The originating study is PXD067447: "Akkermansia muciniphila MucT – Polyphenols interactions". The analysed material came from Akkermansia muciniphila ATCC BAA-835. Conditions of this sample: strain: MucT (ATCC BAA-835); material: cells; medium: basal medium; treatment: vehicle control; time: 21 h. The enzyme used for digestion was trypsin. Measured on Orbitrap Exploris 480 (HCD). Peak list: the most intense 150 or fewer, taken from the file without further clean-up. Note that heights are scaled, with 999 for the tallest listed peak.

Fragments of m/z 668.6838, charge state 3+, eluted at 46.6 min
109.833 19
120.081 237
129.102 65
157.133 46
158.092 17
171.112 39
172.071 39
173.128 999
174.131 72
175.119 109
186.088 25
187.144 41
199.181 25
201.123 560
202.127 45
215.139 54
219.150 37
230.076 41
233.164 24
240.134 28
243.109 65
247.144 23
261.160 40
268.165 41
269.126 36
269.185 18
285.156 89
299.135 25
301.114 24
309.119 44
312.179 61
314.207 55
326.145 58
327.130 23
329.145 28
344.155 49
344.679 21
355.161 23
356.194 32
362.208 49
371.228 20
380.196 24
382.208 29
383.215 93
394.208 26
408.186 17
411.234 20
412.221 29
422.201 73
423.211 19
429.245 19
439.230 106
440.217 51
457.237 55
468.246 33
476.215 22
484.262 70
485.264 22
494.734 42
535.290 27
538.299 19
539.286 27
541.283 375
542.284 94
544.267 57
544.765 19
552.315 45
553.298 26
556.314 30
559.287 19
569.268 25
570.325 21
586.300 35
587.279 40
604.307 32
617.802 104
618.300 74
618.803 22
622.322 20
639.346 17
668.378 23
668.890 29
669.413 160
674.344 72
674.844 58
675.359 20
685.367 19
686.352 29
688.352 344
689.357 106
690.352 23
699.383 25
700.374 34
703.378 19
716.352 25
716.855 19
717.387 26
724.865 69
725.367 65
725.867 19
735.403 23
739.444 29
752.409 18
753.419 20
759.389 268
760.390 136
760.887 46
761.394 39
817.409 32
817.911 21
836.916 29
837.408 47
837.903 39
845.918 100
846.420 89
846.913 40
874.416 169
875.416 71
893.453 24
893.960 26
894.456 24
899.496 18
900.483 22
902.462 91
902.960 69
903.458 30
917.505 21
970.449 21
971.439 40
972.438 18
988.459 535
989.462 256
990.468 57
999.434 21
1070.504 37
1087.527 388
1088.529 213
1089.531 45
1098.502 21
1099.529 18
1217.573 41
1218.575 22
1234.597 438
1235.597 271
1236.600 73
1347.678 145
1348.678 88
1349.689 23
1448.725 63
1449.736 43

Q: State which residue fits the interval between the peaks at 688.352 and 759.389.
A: The difference is 71.037, which corresponds to alanine (A), residue mass 71.037.

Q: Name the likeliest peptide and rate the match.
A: SLLGNATLFVNDAFGTAHR
Posterior probability: 0.99

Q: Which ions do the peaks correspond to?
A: 120.081 imm(F), 158.092 y1-NH3, 171.112 int. LG, 172.071 int. GN, 173.128 a2, 174.131 a2 13C, 175.119 y1, 186.088 int. NA, 187.144 int. TL-CO, 201.123 b2, 202.127 b2 13C, 215.139 int. TL, 219.150 int. FV-CO, 230.076 int. ND, 233.164 int. LF-CO, 243.109 int. GNA, 247.144 int. FV, 261.160 int. LF, 285.156 int. LGN, 301.114 int. NDA, 312.179 y2, 314.207 b3, 329.145 int. VND, 344.155 int. GNAT, 344.679 y6^2+, 356.194 int. LGNA, 362.208 int. TLF, 371.228 b4, 380.196 y7^2+, 383.215 y3, 468.246 b5-NH3, 476.215 int. FVND, 484.262 y4, 485.264 y4 13C, 494.734 y9^2+, 538.299 b6-H2O, 539.286 b6-NH3, 541.283 y5, 542.284 y5 13C, 544.267 y10^2+, 544.765 y10^2+ 13C, 556.314 b6, 617.802 y11^2+, 618.300 y11^2+ 13C, 618.803 y11^2+ 13C2, 639.346 b7-H2O, 674.344 y12^2+, 674.844 y12^2+ 13C, 688.352 y6, 689.357 y6 13C, 716.352 y13-NH3^2+, 716.855 y13-NH3^2+ 13C, 724.865 y13^2+, 725.367 y13^2+ 13C, 725.867 y13^2+ 13C2, 753.419 b8-NH3, 759.389 y7, 760.390 y7 13C, 761.394 y7 13C2, 817.409 y15^2+, 817.911 y15^2+ 13C, 836.916 y16-H2O^2+, 837.408 y16-NH3^2+, 837.903 y16-NH3^2+ 13C, 845.918 y16^2+, 846.420 y16^2+ 13C, 874.416 y8, 875.416 y8 13C, 893.453 y17-H2O^2+, 893.960 y17-H2O^2+ 13C, 894.456 y17-H2O^2+ 13C2, 899.496 b9-H2O, 900.483 b9-NH3, 902.462 y17^2+, 902.960 y17^2+ 13C, 903.458 y17^2+ 13C2, 917.505 b9, 970.449 y9-H2O, 971.439 y9-NH3, 972.438 y9-NH3 13C, 988.459 y9, 989.462 y9 13C, 990.468 y9 13C2, 1070.504 y10-NH3, 1087.527 y10, 1088.529 y10 13C, 1089.531 y10 13C2, 1217.573 y11-NH3, 1218.575 y11-NH3 13C, 1234.597 y11, 1235.597 y11 13C, 1236.600 y11 13C2, 1347.678 y12, 1348.678 y12 13C, 1349.689 y12 13C2, 1448.725 y13, 1449.736 y13 13C